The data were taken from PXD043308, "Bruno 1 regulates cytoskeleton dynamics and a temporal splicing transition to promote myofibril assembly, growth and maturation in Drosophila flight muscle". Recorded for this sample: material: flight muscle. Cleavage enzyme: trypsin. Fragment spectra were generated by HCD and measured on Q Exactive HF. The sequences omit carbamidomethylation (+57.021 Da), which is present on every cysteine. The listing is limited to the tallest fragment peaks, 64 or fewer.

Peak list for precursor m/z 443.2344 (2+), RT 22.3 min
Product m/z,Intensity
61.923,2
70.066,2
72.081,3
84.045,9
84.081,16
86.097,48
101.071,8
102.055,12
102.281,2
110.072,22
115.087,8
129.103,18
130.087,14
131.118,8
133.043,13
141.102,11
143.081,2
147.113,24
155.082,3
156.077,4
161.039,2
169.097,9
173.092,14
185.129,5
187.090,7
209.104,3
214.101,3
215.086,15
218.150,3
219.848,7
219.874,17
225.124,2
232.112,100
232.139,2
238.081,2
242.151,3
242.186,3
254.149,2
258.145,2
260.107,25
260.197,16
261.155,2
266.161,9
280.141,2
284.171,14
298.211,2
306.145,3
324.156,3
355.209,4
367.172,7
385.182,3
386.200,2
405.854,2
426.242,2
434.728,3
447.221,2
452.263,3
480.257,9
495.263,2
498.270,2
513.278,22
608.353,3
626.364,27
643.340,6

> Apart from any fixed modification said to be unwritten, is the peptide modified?
No, there is none to report.

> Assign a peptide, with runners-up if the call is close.
CVISAAHK
ID confidence: almost certain
Close rivals: none close

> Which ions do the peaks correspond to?
147.113 → y1
284.171 → y2
355.209 → y3
426.242 → y4
513.278 → y5
626.364 → y6
260.107 → b2
129.103 → y1-H2O
130.087 → y1-NH3
266.161 → y2-H2O
495.263 → y5-H2O
608.353 → y6-H2O
133.043 → a1
232.112 → a2
434.728 → parent-NH3 2+
115.087 → int(AA-CO)
143.081 → int(AA)
209.104 → int(AH)
280.141 → int(AAH)
367.172 → int(SAAH)
72.081 → imm. V
84.081 → imm. K-NH3
86.097 → imm. L/I
110.072 → imm. H